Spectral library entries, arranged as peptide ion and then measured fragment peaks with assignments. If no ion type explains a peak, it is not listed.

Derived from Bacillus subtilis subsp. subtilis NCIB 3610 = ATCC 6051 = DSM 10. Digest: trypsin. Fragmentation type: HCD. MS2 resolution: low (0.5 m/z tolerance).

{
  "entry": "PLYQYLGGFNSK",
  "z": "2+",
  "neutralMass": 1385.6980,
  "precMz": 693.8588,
  "mz_array": [211.18, 234.17, 331.17, 348.19, 374.17, 375.21, 474.19, 485.16, 495.19, 502.23, 503.25, 535.22, 552.21, 553.21, 591.25, 592.21, 609.22, 610.25, 637.22, 665.18, 666.23, 705.29, 722.28, 723.31, 750.39, 867.40, 885.48, 886.50, 995.41, 996.43, 997.47, 1013.45, 1014.48, 1159.45, 1176.55, 1177.74],
  "intensity_array": [1000, 192, 117, 234, 331, 65, 77, 49, 122, 287, 58, 35, 211, 37, 45, 82, 750, 121, 91, 130, 61, 41, 479, 124, 34, 39, 637, 161, 67, 263, 94, 242, 104, 64, 670, 368],
  "annotation": ["b_2", "y_2", "y_3-NH3", "y_3", "b_3", "b_3 isotope", "a_4", "b_4-NH3", "y_4", "b_4", "b_4 isotope", "y_5-NH3", "y_5", "y_5 isotope", "y_6-H2O", "y_6-NH3", "y_6", "y_6 isotope", "a_5", "b_5", "b_5 isotope", "y_7-NH3", "y_7", "y_7 isotope", "a_6", "y_8-H2O", "y_8", "y_8 isotope", "y_9-H2O", "y_9-NH3", "y_9-NH3 isotope", "y_9", "y_9 isotope", "y_10-NH3", "y_10", "y_10 isotope"]
}
Estimated probability: 99%

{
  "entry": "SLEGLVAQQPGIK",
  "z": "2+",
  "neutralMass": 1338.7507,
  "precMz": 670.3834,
  "mz_array": [201.08, 243.16, 300.18, 317.11, 330.24, 369.15, 387.19, 396.20, 414.19, 415.28, 500.24, 524.26, 542.15, 741.35, 742.38, 840.42, 841.61, 1010.65, 1139.54],
  "intensity_array": [489, 177, 223, 153, 153, 246, 271, 143, 1000, 241, 143, 234, 175, 785, 180, 602, 147, 238, 172],
  "annotation": ["b_2", "y_2-NH3", "y_3-NH3", "y_3", "b_3", "b_4-H2O", "b_4", "y_4-H2O", "y_4", "y_4 isotope", "b_5", "y_5-H2O", "y_5", "y_7", "y_7 isotope", "y_8", "y_8 isotope", "y_10", "y_11"]
}
Estimated probability: 99%

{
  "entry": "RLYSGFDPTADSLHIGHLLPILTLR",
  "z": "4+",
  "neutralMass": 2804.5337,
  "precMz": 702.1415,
  "mz_array": [308.14, 356.93, 389.25, 433.23, 468.79, 502.24, 503.32, 520.14, 577.23, 578.31, 615.29, 623.54, 656.53, 661.26, 691.86, 696.32, 712.38, 713.39, 724.34, 725.34, 781.05, 792.05, 825.42, 826.43, 839.32, 840.39, 849.92, 866.38, 884.85, 934.58, 935.85, 938.55, 984.25, 991.35, 1047.63, 1132.67, 1133.67],
  "intensity_array": [60, 494, 71, 78, 60, 299, 78, 64, 268, 78, 117, 345, 330, 179, 76, 104, 1000, 414, 172, 90, 83, 119, 118, 63, 804, 360, 201, 189, 123, 296, 435, 78, 183, 159, 97, 128, 104],
  "annotation": ["y_5^2", "y_6^2", "y_3", "b_3", "b_8^2", "y_4", "y_4 isotope", "b_4", "b_5", "b_5 isotope", "y_5", "b_17^3 or y_11^2", "y_18^3", "b_18^3", "y_12^2", "a_6", "y_6", "y_6 isotope", "b_6", "b_6 isotope", "b_14^2", "y_14^2", "y_7", "y_7 isotope", "b_7", "b_7 isotope", "y_15^2", "b_16^2", "y_16^2", "b_17^2", "y_17^2", "y_8", "y_18^2", "b_18^2", "b_19^2", "y_10", "y_10 isotope"]
}
Estimated probability: 99%